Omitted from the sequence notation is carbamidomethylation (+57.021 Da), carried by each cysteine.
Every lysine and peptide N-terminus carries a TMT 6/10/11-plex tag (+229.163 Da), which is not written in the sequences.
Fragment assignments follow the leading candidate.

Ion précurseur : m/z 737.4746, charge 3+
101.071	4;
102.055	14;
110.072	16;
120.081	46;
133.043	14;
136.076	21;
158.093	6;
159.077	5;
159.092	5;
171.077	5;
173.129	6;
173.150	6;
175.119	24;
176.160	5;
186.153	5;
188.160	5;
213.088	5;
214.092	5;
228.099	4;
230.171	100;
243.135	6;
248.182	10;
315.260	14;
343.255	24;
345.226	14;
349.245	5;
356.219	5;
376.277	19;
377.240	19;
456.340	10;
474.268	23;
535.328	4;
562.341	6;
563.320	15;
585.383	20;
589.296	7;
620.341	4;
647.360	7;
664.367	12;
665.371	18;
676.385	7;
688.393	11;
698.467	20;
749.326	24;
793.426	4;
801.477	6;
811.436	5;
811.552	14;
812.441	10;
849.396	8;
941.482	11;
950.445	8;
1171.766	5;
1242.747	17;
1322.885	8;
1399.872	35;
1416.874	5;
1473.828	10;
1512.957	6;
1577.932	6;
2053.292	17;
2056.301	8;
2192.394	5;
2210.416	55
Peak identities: y1+ +K at 376.277, y3+ +GE at 562.341, y4+ +N at 676.385, y9+ at 1399.872, y10+ +L at 1512.957, b1+ +L at 343.255, b2+ +L at 456.340, b3+ +E at 585.383, b4+ +L at 698.467, b5+ +L at 811.552, b8+ +PGK at 1322.885, a1+ at 315.260, parent+ at 2210.416, int. LEL at 356.219, immonium E at 102.055, whole tag at 230.171
Sequences that fit:
1. LLELLPGKVLNGEK: almost certain
Modified residues: only the fixed ones | Theoretical neutral mass: 2209.4018 Da | Precursor error: +0.1 ppm | Explained intensity: 42% | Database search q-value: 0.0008 | Protein match: Cleavage and polyadenylation specificity factor subunit 7 (CPSF7, Q8N684) | Protein's organism: Homo sapiens

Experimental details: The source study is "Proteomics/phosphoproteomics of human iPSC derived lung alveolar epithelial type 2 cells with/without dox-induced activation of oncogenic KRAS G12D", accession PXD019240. Derived from Homo sapiens. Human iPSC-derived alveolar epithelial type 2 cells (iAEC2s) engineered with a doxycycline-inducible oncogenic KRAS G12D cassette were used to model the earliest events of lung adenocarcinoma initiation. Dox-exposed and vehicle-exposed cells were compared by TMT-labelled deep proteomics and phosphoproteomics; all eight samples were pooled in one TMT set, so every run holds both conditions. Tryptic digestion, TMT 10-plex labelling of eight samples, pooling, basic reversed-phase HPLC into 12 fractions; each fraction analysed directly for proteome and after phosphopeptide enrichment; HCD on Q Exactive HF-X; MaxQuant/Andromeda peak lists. Proteolytic enzyme: trypsin. MS used: Q Exactive HF-X. Fragments with a clear isotope pattern were recalculated as singly charged ions.